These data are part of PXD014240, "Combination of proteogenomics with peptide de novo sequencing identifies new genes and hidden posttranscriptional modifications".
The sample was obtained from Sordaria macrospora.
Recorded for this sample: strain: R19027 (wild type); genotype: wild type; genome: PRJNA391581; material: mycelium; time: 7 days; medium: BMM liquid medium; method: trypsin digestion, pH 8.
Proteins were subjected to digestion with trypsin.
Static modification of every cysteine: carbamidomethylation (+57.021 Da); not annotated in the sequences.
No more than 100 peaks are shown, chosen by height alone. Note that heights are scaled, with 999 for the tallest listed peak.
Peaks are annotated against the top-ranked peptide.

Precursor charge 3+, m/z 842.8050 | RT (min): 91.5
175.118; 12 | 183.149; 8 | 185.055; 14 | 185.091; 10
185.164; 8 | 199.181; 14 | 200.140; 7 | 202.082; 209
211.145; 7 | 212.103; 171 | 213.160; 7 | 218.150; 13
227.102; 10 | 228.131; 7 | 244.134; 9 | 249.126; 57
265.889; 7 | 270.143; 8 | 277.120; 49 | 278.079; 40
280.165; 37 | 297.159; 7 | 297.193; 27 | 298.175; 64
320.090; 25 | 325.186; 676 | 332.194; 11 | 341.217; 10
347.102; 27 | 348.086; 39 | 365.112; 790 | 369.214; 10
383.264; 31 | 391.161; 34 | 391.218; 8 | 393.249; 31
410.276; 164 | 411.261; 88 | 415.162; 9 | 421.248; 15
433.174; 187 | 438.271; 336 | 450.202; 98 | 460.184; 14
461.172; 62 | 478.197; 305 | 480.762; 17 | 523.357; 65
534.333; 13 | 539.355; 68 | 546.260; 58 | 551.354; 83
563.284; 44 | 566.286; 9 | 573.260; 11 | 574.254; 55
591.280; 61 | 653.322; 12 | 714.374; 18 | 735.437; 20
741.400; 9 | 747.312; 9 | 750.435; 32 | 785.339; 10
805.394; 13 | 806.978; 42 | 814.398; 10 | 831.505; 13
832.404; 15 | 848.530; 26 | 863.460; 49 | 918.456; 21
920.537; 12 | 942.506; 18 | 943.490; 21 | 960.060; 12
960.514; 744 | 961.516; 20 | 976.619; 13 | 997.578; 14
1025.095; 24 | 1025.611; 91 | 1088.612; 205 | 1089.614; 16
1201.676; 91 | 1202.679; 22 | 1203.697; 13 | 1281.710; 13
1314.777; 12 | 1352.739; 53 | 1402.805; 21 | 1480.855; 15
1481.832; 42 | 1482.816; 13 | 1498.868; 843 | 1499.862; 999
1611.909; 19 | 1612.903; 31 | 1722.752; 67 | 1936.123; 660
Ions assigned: 183.149 int LP-28, 185.055 b2-17, 185.091 int PS, 200.140 y2-18, 202.082 b2, 211.145 int LP, 212.103 int PN, 218.150 y2, 249.126 int M[Dioxidation]I-28, 277.120 int M[Dioxidation]I, 278.079 int NM[Dioxidation], 280.165 int IPS-18, 298.175 int IPS, 325.186 int LPN, 332.194 y3, 341.217 int NLI, 347.102 b3-18, 348.086 b3-17, 365.112 b3, 391.161 int NM[Dioxidation]I, 411.261 int LIPS, 438.271 int ILPN, 450.202 a4, 460.184 b4-18, 461.172 b4-17, 478.197 b4, 480.762 y9^2, 539.355 int PSLIK, 563.284 a5, 574.254 b5-17, 591.280 b5, 653.322 y6, 863.460 y8, 942.506 y9-18, 943.490 y9-17, 960.060 y18-17^2, 960.514 y9, 961.516 y9+i, 1088.612 y10, 1089.614 y10+i, 1314.777 y12, 1480.855 y14-18, 1481.832 y14-17, 1498.868 y14, 1499.862 y14+i, 1936.123 y18
Peptide: SNM[Dioxidation]ILPNLIPSLIKPPISSFNAK
Est. probability: 90%
Also possible: none found
Mods: dioxidation on M3; Theoretical neutral mass: 2525.3927 Da; Precursor error: +0.2 ppm; Bond coverage: 12 of 22; Organism: Sordaria macrospora; Precursor neutral mass: 2525.393 Da